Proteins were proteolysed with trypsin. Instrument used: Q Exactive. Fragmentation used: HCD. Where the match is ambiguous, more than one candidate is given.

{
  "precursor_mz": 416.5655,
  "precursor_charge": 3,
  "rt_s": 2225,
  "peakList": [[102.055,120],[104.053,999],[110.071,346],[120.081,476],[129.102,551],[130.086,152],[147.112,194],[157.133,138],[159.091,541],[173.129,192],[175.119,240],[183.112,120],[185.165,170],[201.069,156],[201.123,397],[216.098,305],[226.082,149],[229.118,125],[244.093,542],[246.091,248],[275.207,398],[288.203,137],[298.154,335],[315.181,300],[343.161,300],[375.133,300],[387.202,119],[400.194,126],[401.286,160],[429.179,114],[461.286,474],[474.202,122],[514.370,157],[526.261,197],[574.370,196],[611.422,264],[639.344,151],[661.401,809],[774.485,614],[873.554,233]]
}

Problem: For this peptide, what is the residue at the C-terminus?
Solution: Lysine, symbol K.

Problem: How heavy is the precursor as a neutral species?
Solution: It comes to 1246.675 Da, via (m/z − 1.00728) × 3.

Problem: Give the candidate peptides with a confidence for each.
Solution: MNEVISLWKK (very high, 99%)

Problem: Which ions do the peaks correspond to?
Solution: 102.06 imm. E | 104.05 imm. M | 129.10 y1-H2O | 130.09 y1-NH3 | 147.11 y1 | 159.09 imm. W | 173.13 IS-CO internal | 183.11 IS-H2O internal | 201.12 IS internal | 216.10 NE-CO internal | 226.08 NE-H2O internal | 229.12 EV internal | 244.09 NE internal | 246.09 b2 | 275.21 y2 | 315.18 WK internal | 343.16 NEV internal | 375.13 b3 | 387.20 SLW internal | 461.29 y3 | 474.20 b4 | 574.37 y4 | 661.40 y5 | 774.49 y6 | 873.55 y7
Apparently also in the isolation window: KANPDLPILIR/3 at m/z 417.26, with 175.12 y1 | 288.20 y2 | 401.29 y3 | 514.37 y4 | 526.26 b5 | 611.42 y5 | 639.34 b6